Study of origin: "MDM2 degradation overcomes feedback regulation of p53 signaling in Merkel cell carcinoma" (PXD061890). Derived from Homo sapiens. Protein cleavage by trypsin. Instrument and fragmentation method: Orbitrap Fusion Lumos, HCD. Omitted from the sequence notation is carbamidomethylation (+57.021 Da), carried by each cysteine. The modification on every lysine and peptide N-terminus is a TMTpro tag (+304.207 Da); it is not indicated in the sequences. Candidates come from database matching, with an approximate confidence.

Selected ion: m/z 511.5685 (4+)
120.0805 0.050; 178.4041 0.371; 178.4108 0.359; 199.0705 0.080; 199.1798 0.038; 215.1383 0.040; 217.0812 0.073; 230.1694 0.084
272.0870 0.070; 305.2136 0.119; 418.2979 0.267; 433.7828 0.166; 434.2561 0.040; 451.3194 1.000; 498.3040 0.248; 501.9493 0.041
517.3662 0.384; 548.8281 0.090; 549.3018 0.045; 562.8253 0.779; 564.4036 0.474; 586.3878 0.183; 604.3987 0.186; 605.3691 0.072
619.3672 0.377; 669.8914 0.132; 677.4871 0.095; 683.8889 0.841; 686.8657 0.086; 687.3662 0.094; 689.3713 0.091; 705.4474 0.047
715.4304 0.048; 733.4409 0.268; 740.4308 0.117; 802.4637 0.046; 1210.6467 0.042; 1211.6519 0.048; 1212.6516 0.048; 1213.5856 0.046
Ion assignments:
305.2136  tag ion
433.7828  b2^2
434.2561  b1
451.3194  y1
498.3040  b3^2
562.8253  b4^2
564.4036  y2
619.3672  b5^2
677.4871  y3
683.8889  b6^2
740.4308  b7^2
Proposed peptide: EKEELELLK (0.99)
Modified residues: only the fixed ones | Elemental formula: C74[13C]21H162N14[15N]6O27 | Monoisotopic mass: 2042.2445 Da | Backbone bonds with an ion: 8 of 8 | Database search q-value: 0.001 | From protein: Mitochondrial proton/calcium exchanger protein (LETM1, O95202) | Protein's organism: Homo sapiens | Measured neutral mass: 2042.245 Da | Residues whose order the peaks leave open: none